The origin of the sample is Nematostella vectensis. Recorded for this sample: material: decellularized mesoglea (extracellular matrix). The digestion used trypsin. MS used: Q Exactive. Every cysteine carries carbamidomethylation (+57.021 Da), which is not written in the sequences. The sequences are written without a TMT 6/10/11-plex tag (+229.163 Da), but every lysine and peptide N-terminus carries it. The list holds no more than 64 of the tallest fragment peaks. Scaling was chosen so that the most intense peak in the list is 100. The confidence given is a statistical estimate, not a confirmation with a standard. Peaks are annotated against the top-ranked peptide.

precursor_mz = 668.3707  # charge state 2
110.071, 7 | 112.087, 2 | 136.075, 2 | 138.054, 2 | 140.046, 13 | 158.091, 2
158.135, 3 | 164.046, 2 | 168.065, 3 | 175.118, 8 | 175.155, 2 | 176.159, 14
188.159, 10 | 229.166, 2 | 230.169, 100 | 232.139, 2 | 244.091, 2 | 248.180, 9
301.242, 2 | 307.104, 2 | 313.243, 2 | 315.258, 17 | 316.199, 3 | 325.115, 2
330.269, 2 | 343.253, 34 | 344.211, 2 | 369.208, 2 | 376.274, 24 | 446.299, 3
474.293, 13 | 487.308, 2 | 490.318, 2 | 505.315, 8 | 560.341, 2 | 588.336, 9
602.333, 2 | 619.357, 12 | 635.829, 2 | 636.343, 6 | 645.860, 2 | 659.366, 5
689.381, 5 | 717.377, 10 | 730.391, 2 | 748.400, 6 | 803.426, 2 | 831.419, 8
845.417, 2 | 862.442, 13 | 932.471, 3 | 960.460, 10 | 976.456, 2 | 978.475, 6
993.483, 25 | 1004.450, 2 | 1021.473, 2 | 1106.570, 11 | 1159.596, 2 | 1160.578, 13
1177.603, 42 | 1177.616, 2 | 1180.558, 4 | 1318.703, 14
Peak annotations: 376.274 is y1+ +K; 505.315 is y2+ +E; 619.357 is y3+ +N; 748.400 is y4+ +E; 862.442 is y5+ +N; 993.483 is y6+ +M; 343.253 is b1+ +L; 474.293 is b2+ +M; 588.336 is b3+ +N; 717.377 is b4+ +E; 831.419 is b5+ +N; 960.460 is b6+ +E; 487.308 is y2-H2O+; 602.333 is y3-NH3+; 730.391 is y4-H2O+; 845.417 is y5-NH3+; 976.456 is y6-NH3+; 315.258 is a1+; 446.299 is a2+; 560.341 is a3+; 689.381 is a4+; 803.426 is a5+; 932.471 is a6+; 659.366 is precursor-H2O++; 230.169 is whole tag
What it could be: {"LMNENEK": "99%"}
Calculated mass: 1334.7270 Da
Matched intensity: 60%
Bonds covered: 6 of 6
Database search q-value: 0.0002
Organism: Nematostella vectensis
Observed mass: 1334.727 Da
Residues the ladder does not order: none